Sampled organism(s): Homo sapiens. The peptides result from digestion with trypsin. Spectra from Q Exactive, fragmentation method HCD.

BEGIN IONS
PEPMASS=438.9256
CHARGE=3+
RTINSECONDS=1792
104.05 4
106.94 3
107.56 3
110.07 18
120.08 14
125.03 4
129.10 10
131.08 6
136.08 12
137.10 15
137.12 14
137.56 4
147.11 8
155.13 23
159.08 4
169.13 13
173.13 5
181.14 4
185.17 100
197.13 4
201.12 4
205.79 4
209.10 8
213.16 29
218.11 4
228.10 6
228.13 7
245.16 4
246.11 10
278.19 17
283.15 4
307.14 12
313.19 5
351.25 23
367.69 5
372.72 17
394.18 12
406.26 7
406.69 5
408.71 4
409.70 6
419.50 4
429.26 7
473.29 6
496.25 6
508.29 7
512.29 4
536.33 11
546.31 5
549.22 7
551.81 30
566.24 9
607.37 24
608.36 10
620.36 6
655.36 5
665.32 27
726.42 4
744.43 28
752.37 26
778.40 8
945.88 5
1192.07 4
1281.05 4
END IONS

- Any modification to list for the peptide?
  Yes, it has a heavy SILAC label on K13.

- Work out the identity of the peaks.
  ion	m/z
y1 +K[Label:13C(6)15N(2)]	155.13
y3 +PV	351.25
y5 +GQ	536.33
y6 +A	607.37
y7 +H	744.43
y7^2	372.72
y8^2 +I	429.26
y10^2 +GT	508.29
y11^2 +S	551.81
y12^2 +L	608.36
b2 +VL	213.16
y1-H2O	137.12
a2	185.17
internal-GT-CO	131.08
internal-GT	159.08
internal-PV-CO	169.13
internal-LS-CO	173.13
internal-PV	197.13
internal-LS	201.12
internal-HA	209.10
internal-SGT-H2O	228.10
internal-SGT	246.11
internal-HAGQ	394.18
imm(H)	110.07

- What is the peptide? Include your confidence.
  #1 VLSGTIHAGQPVK[Label:13C(6)15N(2)] (99%)

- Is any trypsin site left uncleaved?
  Zero.

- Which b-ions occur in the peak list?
  b2.